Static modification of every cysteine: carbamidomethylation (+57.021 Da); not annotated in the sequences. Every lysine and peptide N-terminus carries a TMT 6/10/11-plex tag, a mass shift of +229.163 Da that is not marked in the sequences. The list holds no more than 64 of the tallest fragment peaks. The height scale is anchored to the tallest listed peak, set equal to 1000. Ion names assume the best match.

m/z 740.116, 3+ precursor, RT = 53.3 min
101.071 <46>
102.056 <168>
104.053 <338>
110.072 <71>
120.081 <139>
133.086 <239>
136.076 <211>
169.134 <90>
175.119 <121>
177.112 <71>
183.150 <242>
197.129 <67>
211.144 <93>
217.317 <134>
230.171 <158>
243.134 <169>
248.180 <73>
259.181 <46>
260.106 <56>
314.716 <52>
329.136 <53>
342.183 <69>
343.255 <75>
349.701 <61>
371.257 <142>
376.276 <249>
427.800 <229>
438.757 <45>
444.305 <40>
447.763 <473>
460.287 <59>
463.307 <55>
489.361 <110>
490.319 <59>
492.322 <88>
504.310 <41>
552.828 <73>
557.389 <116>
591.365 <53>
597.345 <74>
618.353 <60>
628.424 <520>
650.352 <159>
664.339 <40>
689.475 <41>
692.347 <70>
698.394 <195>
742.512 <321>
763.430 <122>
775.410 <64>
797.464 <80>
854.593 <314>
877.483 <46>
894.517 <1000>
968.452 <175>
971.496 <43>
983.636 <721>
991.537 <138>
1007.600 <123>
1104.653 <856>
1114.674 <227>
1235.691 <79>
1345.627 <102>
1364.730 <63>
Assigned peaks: y(1)+ = 175.119; y(4)+ = 460.287; y(5)+ = 597.345; y(6)+ = 698.394; y(6)++ = 349.701; y(7)+ = 797.464; y(8)+ = 894.517; y(8)++ = 447.763; y(9)+ = 1007.600; y(9)++ = 504.310; y(10)+ = 1104.653; y(10)++ = 552.828; y(11)+ = 1235.691; y(11)++ = 618.353; y(12)+ = 1364.730; b(1)+ = 343.255; b(2)+ = 444.305; b(3)+ = 557.389; b(4)+ = 628.424; b(6)+ = 854.593; b(7)+ = 983.636; b(8)+ = 1114.674; y(8)-NH3+ = 877.483; y(8)-H2O++ = 438.757; int. PV-CO = 169.134; int. PL-CO = 183.150; int. PV = 197.129; int. PL = 211.144; int. LE = 243.134; int. MPL = 342.183; imm. E = 102.056; imm. M = 104.053; imm. H = 110.072; whole tag = 230.171
Possible peptides: {"ITIALLEMPLPVTHSVVR": "firm, 99%"}
Modified residues: only the fixed ones; Elemental formula: C99[13C]4H177N24[15N]O26S; Monoisotopic mass: 2217.3122 Da; Cleavages seen: 14 of 17; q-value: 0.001; Termini: one end was not made by the enzyme; Residues the ladder does not order: S15-V17

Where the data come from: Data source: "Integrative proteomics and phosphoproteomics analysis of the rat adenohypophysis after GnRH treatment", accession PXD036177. Sample source (organism): Rattus norvegicus. The sample: material: adenohypophysis; multiplexed conditions: negative control and GnRH (gonadorelin) treated. Protease for the digest: trypsin. Instrument used: Q Exactive HF. Fragmentation used: HCD.